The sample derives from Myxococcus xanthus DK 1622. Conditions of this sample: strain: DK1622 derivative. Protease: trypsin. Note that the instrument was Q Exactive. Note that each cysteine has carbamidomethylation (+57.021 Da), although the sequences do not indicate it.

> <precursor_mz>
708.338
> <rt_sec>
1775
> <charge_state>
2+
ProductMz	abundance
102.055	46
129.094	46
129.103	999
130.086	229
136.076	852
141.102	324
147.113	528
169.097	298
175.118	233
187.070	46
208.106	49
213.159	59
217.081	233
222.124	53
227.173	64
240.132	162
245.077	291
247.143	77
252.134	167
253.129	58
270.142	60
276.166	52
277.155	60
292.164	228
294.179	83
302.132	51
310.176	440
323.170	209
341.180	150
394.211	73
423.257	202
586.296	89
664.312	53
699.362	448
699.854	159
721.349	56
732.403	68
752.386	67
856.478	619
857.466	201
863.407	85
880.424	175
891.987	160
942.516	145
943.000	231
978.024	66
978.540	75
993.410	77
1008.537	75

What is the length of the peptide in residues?
The peptide is 11 residues long.

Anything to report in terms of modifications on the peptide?
No reportable modification.

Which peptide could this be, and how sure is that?
DEYKQDVDIYK (0.99)

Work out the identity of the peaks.
  147.113 y1 +K
  310.176 y2 +Y
  423.257 y3 +I
  752.386 y6 +DVD
  880.424 y7 +Q
  1008.537 y8 +K
  586.296 y9^2 +Y
  245.077 b2 +DE
  993.410 b8
  129.103 y1-18
  130.086 y1-17
  292.164 y2-18
  863.407 y7-17
  217.081 a2
  102.055 immonium E
  136.076 immonium Y